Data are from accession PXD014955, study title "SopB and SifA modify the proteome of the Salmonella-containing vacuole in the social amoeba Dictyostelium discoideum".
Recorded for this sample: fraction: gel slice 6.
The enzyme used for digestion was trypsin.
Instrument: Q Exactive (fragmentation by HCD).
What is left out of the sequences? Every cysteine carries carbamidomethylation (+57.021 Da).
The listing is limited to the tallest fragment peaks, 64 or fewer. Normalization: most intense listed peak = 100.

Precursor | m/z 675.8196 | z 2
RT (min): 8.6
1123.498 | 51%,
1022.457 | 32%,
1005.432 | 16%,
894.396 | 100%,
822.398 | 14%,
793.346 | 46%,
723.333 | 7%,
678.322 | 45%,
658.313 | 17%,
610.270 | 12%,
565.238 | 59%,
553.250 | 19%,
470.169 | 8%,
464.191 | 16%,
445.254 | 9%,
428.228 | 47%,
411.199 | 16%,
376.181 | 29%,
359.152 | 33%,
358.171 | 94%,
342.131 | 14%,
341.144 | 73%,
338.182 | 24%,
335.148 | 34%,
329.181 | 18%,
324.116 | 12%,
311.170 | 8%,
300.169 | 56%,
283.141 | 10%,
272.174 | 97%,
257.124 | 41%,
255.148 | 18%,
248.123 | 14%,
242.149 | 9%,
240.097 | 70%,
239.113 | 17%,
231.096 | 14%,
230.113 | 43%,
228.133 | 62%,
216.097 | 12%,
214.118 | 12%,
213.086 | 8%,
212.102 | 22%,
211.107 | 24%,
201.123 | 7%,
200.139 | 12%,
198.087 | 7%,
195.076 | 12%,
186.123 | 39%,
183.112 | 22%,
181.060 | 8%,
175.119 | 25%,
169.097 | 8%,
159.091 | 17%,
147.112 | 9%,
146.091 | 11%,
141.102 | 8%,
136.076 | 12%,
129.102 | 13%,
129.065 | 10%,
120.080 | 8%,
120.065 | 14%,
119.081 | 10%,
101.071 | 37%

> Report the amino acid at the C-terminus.
That is arginine (R).

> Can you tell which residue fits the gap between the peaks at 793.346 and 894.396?
Subtraction gives 101.050, which matches the residue mass of threonine (T) (101.048).

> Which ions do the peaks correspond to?
175.119 is y1 | 335.148 is y2 | 464.191 is y3 | 565.238 is y4 | 678.322 is y5 | 793.346 is y6 | 894.396 is y7 | 1022.457 is y8 | 1123.498 is y9 | 228.133 is b2 | 329.181 is b3 | 1005.432 is y8-NH3 | 553.250 is y9-H2O++ | 610.270 is y10-H2O++ | 211.107 is b2-NH3 | 311.170 is b3-H2O | 200.139 is a2 | 101.071 is imm Q

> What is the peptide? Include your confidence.
LNTQTDITECR - 0.99

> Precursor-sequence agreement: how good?
The m/z should be 675.8195 in theory, so the error is +0.1 ppm.

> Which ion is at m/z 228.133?
m/z 228.133 is due to b2, that is, the first 2 residues (LN), charge 1+.

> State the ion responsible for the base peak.
Peak at m/z 894.396, assigned y7: the last 7 residues (TDITECR), charge 1+.

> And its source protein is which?
Gag (DDB_G0267358, Q55GX8, Dictyostelium discoideum), residues 251 to 261; the same sequence is also encoded elsewhere (other genes: 4).